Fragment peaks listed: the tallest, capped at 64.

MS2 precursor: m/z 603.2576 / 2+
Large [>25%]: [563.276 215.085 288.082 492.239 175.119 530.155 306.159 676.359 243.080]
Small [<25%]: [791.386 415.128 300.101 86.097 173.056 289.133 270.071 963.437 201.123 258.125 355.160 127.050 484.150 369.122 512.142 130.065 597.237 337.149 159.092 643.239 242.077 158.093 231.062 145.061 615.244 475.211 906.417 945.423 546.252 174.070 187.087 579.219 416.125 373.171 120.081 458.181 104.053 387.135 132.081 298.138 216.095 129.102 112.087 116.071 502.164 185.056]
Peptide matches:
1. C[+39.9949]VGDDIAWMR 75%
What each peak is:
175.12 y1 +R
306.16 y2 +M
492.24 y3 +W
563.28 y4 +A
676.36 y5 +I
791.39 y6 +D
906.42 y7 +D
963.44 y8 +G
243.08 b2 +C[+39.9949]V
300.10 b3 +G
415.13 b4 +D
530.16 b5 +D
643.24 b6 +I
158.09 y1-NH3
289.13 y2-NH3
475.21 y3-NH3
546.25 y4-NH3
945.42 y8-H2O
512.14 b5-H2O
215.09 a2
387.14 a4
502.16 a5
615.24 a6
145.06 internal-GD-CO
173.06 internal-GD
231.06 internal-DD
258.13 internal-AW
288.08 internal-GDD
86.10 immonium L/I
104.05 immonium M
112.09 immonium R-NH3
159.09 immonium W

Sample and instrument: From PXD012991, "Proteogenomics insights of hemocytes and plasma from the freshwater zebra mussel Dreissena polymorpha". Taxon: Dreissena polymorpha. Digestion: trypsin. The experiment used Q Exactive as its mass spectrometer.